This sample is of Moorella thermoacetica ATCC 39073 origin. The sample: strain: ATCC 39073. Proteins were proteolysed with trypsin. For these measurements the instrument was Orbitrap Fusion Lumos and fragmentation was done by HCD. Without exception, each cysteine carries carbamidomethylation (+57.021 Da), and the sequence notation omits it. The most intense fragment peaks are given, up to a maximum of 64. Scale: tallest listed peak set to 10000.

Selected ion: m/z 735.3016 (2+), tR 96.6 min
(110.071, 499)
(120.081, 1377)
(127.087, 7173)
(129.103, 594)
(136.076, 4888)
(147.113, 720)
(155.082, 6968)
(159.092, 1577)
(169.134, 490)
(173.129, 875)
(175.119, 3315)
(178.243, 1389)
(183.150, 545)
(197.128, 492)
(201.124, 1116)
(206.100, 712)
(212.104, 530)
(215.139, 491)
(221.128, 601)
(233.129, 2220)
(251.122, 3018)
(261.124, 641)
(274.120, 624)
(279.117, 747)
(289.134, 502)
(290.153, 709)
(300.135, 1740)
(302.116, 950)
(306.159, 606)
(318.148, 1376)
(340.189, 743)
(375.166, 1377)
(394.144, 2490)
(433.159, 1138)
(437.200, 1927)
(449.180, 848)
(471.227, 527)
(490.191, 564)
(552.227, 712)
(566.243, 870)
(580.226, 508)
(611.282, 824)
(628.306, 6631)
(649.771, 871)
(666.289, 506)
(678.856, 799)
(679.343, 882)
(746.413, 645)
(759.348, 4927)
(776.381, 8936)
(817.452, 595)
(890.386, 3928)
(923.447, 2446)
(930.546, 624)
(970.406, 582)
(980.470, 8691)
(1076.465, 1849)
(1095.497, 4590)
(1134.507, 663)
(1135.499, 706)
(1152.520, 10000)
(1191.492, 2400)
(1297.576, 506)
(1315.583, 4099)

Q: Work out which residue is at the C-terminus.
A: The residue is arginine (R).

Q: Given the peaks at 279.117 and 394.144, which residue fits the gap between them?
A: The gap equals 115.027 and corresponds to aspartate (D), which has a residue mass of 115.027.

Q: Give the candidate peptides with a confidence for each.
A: {"MFDWMMPSGPDR": 0.99}

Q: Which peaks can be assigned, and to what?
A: y6 at 628.306 | y7 at 759.348 | y8 at 890.386 | y1 at 175.119 | a2 at 251.122 | b3 at 394.144 | y10 at 1191.492 | y9 at 1076.465 | immonium W at 159.092 | immonium F at 120.081 | int. FDW at 449.180 | y6-NH3 at 611.282 | b2 at 279.117 | a4 at 552.227 | b4 at 580.226

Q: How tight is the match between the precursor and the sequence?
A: With a calculated m/z of 735.3042, the error comes to -3.5 ppm.

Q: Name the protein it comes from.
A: Pyridine nucleotide-disulfide oxidoreductase family protein (Moth_0437, Q2RLC1), residues 63 to 74.

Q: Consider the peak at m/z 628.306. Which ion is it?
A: For m/z 628.306, the assignment is y6: the last 6 residues (PSGPDR), charge 1+.